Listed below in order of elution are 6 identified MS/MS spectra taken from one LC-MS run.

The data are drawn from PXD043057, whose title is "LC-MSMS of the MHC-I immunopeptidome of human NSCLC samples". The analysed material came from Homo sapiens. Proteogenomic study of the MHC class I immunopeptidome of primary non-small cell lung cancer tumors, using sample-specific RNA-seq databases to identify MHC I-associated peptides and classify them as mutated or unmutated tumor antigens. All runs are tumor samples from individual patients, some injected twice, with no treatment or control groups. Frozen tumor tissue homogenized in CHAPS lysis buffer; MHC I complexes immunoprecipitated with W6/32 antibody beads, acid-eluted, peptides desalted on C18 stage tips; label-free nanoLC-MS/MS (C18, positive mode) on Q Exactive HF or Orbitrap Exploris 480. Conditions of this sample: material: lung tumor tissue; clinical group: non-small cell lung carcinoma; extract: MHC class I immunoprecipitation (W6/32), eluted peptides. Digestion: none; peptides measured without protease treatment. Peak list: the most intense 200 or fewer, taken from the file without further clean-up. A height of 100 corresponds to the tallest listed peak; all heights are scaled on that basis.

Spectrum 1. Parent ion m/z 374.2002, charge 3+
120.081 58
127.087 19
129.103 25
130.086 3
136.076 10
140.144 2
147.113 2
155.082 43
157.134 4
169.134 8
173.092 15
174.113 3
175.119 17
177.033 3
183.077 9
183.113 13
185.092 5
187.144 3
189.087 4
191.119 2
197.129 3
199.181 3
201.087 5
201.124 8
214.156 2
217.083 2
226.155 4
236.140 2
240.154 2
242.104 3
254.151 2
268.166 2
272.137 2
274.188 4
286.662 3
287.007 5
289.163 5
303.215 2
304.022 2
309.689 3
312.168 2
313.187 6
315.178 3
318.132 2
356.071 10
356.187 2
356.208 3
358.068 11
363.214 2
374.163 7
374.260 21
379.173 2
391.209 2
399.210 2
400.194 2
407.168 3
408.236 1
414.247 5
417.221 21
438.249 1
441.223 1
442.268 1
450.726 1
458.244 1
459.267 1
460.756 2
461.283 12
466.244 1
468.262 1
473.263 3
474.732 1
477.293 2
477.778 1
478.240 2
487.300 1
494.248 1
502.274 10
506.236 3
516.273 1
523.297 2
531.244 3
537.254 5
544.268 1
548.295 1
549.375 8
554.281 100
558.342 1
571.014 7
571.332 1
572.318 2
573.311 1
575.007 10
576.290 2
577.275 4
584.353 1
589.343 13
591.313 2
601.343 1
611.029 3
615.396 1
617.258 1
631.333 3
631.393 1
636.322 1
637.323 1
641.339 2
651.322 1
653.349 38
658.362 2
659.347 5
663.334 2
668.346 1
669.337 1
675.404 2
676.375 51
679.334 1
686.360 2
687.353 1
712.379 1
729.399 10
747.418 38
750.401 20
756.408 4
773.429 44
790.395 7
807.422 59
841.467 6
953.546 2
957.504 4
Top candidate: EAIGPVHQNR - 99%
Modifications: none; Error: +0.2 ppm; Source protein: Phostensin (PPP1R18, Q6NYC8); Protein's organism: Homo sapiens; Measured neutral mass: 1119.579 Da; Order not fixed by the main ion series: E1-A2
Peak annotations:
173.09 a2
175.12 y1
183.08 b2-H2O
201.09 b2
254.15 internal GPV
268.17 internal IGP
272.14 y2-NH3
289.16 y2
391.21 internal GPVH
399.21 y3-H2O
400.19 y3-NH3
417.22 y3
460.76 y8++
537.25 y4-NH3
554.28 y4
576.29 internal PVHQN
636.32 y5-NH3
637.32 y5-NH3 isotope
653.35 y5
686.36 b7-H2O
750.40 y6
790.40 y7-NH3
807.42 y7

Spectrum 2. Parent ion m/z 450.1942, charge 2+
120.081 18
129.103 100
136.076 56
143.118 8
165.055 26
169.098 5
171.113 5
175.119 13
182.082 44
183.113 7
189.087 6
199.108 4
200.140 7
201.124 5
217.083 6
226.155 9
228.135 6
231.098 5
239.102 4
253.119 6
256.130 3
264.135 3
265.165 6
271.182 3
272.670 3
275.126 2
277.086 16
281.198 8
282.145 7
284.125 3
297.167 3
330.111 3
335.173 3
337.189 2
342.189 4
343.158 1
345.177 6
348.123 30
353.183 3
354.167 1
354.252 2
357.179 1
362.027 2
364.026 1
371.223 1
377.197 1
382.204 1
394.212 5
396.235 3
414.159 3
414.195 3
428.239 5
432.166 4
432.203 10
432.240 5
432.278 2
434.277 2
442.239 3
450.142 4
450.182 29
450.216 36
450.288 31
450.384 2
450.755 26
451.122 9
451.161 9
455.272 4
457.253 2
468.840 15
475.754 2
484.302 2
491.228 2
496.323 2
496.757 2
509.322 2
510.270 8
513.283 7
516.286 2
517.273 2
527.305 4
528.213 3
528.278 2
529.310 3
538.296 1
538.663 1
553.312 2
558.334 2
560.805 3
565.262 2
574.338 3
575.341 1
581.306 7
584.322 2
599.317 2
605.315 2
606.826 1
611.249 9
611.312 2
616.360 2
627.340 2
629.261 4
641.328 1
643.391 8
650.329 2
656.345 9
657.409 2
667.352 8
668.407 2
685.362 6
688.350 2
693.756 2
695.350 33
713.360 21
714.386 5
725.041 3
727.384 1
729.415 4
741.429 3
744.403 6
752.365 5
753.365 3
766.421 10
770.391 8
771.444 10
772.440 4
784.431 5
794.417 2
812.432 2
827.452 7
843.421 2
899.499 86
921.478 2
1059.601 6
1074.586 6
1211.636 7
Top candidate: M[+15.9949]EAPTTAY - 95%
Modifications: oxidation on M1; Error: -0.4 ppm; Source protein: Hematopoietic lineage cell-specific protein (HCLS1, P14317); Protein's organism: Homo sapiens; Measured neutral mass: 898.374 Da; Order not fixed by the main ion series: M1-E2, P4-T5
Peak annotations:
136.08 immonium Y
182.08 y1
253.12 y2
277.09 b2
284.13 b3-CH4SO
330.11 b3-H2O
348.12 b3
354.17 y3
528.21 b5-H2O
629.26 b6-H2O

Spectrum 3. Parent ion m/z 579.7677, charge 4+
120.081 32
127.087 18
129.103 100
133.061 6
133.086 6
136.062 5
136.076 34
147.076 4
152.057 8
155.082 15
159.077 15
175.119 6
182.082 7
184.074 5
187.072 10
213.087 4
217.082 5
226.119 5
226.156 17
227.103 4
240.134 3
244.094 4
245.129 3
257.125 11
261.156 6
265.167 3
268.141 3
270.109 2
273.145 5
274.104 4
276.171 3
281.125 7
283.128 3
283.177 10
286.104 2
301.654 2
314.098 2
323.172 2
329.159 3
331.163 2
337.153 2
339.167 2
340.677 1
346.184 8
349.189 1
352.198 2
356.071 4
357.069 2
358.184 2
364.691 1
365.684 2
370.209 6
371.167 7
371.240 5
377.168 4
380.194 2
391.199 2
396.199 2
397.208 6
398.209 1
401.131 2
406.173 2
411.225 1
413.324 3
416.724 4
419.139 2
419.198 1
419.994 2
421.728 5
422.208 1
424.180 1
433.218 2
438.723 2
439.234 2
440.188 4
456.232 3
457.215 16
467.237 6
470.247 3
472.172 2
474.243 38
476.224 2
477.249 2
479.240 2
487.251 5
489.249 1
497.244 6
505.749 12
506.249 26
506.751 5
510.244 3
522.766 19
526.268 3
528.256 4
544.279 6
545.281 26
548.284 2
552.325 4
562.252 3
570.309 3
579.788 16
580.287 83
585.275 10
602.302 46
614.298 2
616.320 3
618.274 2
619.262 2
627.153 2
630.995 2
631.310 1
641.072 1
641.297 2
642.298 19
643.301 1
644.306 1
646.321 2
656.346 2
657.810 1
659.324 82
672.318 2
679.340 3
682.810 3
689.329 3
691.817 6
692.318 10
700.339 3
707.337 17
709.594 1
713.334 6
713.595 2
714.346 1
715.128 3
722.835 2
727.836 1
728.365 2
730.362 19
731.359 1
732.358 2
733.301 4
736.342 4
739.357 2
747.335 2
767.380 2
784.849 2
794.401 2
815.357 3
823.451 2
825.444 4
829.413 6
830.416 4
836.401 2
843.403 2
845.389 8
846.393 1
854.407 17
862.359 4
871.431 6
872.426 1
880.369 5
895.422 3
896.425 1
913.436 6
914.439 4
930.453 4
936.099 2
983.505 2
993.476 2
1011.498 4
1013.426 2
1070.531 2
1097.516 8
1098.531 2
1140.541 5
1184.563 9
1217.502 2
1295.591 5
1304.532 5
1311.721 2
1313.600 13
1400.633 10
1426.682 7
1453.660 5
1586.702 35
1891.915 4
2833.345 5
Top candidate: GPKSSSYFKDSESADAGGAQRGN - 99%
Modifications: none; Error: +0.1 ppm; Source protein: Sorting nexin-9 (SNX9, Q9Y5X1); Protein's organism: Homo sapiens; Measured neutral mass: 2315.042 Da; Order not fixed by the main ion series: G1-P2, K9-S11, R21-G22
Peak annotations:
120.08 immonium F
127.09 a2
133.06 y1
133.09 b3-H2O++
136.08 immonium Y
155.08 b2
159.08 internal SA
187.07 internal AD
217.08 internal SE
226.16 internal PK
244.09 internal DAG
257.13 internal GAQ
265.17 b3-H2O
273.15 y5++
274.10 internal SAD
276.17 internal FK
283.18 b3
301.65 y6++
329.16 y3-NH3
331.16 internal KDS
346.18 y3
352.20 b4-H2O
365.68 y8++
370.21 b4
391.20 internal FKD
419.14 internal DSES
419.20 b8-NH3++
439.23 b5-H2O
456.23 y4-H2O
457.22 y4-NH3
474.24 y4
487.25 internal PKSSS
526.27 b6-H2O
528.26 y5-NH3
544.28 b6
545.28 y5
585.28 y6-NH3
602.30 y6
642.30 y7-NH3
643.30 y7-NH3 isotope
644.31 y7-NH3 2nd isotope
659.32 y7
679.34 a7
689.33 b7-H2O
691.82 b13-H2O++
707.34 b7
713.33 y8-NH3
730.36 y8
731.36 y8 isotope
736.34 b14++
784.85 b15-H2O++
836.40 b8-H2O
845.39 y9
846.39 y9 isotope
854.41 b8
1184.56 b11
1295.59 b12-H2O
1313.60 b12
1400.63 b13
1453.66 b14-H2O
1586.70 b15

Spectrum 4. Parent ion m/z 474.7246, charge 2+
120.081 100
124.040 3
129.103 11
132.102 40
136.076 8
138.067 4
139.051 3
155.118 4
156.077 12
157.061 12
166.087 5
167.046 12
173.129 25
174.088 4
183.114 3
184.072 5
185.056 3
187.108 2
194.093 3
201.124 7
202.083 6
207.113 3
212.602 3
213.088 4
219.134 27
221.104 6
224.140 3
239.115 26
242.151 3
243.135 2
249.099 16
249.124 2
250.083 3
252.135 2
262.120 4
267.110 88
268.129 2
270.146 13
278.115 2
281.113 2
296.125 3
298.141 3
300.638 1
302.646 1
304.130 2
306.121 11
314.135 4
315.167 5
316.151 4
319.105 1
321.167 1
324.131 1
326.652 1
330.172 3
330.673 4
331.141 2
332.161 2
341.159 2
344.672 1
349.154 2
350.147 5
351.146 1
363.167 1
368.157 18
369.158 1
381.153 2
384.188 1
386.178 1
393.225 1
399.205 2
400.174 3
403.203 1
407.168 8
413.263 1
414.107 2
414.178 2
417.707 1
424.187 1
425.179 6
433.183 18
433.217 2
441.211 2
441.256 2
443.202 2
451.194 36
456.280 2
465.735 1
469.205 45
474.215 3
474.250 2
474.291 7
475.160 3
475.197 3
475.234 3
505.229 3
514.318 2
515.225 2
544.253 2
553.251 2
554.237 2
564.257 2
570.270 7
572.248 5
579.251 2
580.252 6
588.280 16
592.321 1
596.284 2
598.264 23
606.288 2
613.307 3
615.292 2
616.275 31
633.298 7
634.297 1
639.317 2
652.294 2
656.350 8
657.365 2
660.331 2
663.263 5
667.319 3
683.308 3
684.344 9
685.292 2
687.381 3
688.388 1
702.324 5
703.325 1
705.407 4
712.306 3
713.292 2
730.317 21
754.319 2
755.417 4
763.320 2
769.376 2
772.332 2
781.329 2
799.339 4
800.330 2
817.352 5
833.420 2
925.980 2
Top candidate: HETTFNSI - 99%
Modifications: none; Error: -0.2 ppm; Measured neutral mass: 947.435 Da; Order not fixed by the main ion series: H1-E2
Peak annotations:
120.08 immonium F
132.10 y1
174.09 internal NS-CO
184.07 internal NS-H2O
201.12 y2-H2O
202.08 internal NS
219.13 y2
239.12 a2
249.10 b2-H2O
249.12 internal TF
262.12 internal FN
267.11 b2
315.17 y3-H2O
316.15 y3-NH3
331.14 internal FNS-H2O
349.15 internal FNS
350.15 b3-H2O
363.17 internal TFN
368.16 b3
369.16 b3 isotope
400.17 b7-H2O++
441.21 a4
451.19 b4-H2O
469.21 b4
588.28 a5
598.26 b5-H2O
616.28 b5
702.32 a6
703.33 a6 isotope
712.31 b6-H2O
713.29 b6-NH3
730.32 b6
799.34 b7-H2O
800.33 b7-NH3
817.35 b7

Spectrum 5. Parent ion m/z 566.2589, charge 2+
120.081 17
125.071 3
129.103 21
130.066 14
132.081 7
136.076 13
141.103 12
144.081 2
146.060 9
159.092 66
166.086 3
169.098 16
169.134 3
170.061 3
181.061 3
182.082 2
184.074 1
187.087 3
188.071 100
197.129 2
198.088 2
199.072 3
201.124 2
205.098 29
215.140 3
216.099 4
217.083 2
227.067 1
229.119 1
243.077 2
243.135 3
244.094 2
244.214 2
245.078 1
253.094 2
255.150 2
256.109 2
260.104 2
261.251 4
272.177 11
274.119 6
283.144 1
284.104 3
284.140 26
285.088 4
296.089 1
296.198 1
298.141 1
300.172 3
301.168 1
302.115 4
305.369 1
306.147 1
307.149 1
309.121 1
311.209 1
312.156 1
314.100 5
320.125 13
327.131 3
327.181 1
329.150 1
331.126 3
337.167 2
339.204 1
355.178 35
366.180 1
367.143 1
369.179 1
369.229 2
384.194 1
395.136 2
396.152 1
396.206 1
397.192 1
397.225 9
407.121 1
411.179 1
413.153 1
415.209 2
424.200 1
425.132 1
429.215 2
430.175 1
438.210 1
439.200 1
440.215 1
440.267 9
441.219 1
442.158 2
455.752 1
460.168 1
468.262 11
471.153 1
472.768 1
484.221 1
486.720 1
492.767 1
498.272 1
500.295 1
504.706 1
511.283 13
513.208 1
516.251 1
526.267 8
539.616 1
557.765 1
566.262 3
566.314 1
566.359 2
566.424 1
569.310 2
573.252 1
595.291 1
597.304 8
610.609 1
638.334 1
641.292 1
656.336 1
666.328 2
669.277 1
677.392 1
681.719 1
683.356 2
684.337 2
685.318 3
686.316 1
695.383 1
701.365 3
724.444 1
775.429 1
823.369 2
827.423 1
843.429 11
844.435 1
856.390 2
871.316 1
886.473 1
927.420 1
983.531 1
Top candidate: APWIESQDW - 99%
Modifications: none; Error: -0.0 ppm; Source protein: Signal transducer and activator of transcription 3 (STAT3, P40763); Protein's organism: Homo sapiens; Measured neutral mass: 1130.503 Da; Order not fixed by the main ion series: A1-P2
Peak annotations:
141.10 a2
159.09 immonium W
169.10 b2
187.09 y1-H2O
205.10 y1
302.12 y2-H2O
320.13 y2
327.18 a3
331.13 internal SQD
337.17 b3-H2O
355.18 b3
397.23 internal PWI
429.22 internal WIE
430.18 y3-H2O
440.27 a4
460.17 internal ESQD
468.26 b4
526.27 internal PWIE
566.26 precursor++
569.31 a5
597.30 b5
666.33 b6-H2O
684.34 b6
927.42 b8

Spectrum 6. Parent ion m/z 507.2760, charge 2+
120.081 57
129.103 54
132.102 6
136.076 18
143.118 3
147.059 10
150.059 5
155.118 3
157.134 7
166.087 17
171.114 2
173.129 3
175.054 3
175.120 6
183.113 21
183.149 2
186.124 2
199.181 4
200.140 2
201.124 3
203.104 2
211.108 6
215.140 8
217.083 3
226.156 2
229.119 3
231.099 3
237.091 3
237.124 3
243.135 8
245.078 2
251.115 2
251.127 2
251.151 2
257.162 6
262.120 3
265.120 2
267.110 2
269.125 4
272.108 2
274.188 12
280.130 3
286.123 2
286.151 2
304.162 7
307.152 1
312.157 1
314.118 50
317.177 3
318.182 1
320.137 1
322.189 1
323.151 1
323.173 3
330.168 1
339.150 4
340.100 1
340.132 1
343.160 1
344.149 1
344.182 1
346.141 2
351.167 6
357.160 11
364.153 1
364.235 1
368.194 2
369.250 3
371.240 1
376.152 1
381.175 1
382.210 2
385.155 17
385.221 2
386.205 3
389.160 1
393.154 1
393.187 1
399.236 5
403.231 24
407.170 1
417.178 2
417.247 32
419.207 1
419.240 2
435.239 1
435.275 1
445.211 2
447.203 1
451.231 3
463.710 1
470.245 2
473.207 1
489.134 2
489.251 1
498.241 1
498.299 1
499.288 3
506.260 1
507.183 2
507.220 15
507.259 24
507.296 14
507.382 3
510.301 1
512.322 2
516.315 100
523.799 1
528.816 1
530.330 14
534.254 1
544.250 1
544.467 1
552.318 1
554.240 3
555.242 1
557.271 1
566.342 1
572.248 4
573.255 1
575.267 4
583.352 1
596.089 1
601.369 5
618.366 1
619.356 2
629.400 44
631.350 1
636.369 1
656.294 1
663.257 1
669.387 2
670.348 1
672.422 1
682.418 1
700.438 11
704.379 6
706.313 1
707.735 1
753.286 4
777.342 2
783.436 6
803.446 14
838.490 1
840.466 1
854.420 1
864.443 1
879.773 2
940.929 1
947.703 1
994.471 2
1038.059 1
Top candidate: [-17.0265]-QVCAIIERV - 99%
Modifications: cyclisation to pyroglutamate on the N-terminus; Error: -0.1 ppm; Measured neutral mass: 1012.537 Da; Order not fixed by the main ion series: Q1-V2, R8-V9
Peak annotations:
147.06 internal CA-CO
175.05 internal CA
183.11 a2
211.11 b2
215.14 internal IE-CO
243.14 internal IE
257.16 y2-NH3
274.19 y2
286.12 a3
286.15 internal ER
314.12 b3
357.16 a4
385.16 b4
385.22 y3-H2O
386.21 y3-NH3
399.24 internal IER
403.23 y3
470.25 a5
498.24 b5
499.29 y4-NH3
512.32 internal IIER
516.32 y4
629.40 y5
700.44 y6
803.45 y7